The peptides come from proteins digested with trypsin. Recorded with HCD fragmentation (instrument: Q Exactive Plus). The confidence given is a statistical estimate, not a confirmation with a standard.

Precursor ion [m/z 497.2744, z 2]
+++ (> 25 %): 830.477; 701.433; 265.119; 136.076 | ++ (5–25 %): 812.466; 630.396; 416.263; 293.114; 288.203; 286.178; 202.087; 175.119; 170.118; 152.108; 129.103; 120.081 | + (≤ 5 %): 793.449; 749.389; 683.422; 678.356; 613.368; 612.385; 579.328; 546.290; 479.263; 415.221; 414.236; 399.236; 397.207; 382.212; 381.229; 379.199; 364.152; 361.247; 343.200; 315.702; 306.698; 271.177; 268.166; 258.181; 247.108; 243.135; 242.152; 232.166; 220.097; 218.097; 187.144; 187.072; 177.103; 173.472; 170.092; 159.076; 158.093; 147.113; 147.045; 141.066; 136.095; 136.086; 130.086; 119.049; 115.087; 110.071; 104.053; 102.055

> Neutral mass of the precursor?
The expression (m/z − 1.00728) × 2 evaluates to 992.534 Da.

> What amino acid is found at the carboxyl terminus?
That is arginine (R).

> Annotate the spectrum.
  175.119 y1
  288.203 y2
  416.263 y3
  630.396 y4
  315.702 y4²⁺
  701.433 y5
  830.477 y6
  293.114 b2
  364.152 b3
  158.093 y1-NH3
  271.177 y2-NH3
  399.236 y3-NH3
  612.385 y4-H2O
  613.368 y4-NH3
  812.466 y6-H2O
  265.119 a2
  242.152 int QL
  258.181 int AK[hydroxyisobutyryl]-CO
  286.178 int AK[hydroxyisobutyryl]
  343.200 int K[hydroxyisobutyryl]Q
  397.207 int EAK[hydroxyisobutyryl]-H2O
  414.236 int AK[hydroxyisobutyryl]Q
  415.221 int EAK[hydroxyisobutyryl]
  102.055 immonium E
  136.076 immonium Y

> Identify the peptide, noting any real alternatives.
YEAK[hydroxyisobutyryl]QLR
Confidence: 90%

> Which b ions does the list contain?
b2 and b3.

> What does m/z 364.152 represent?
The ion at m/z 364.152 is b3, corresponding to the first 3 residues (YEA), charge 1+.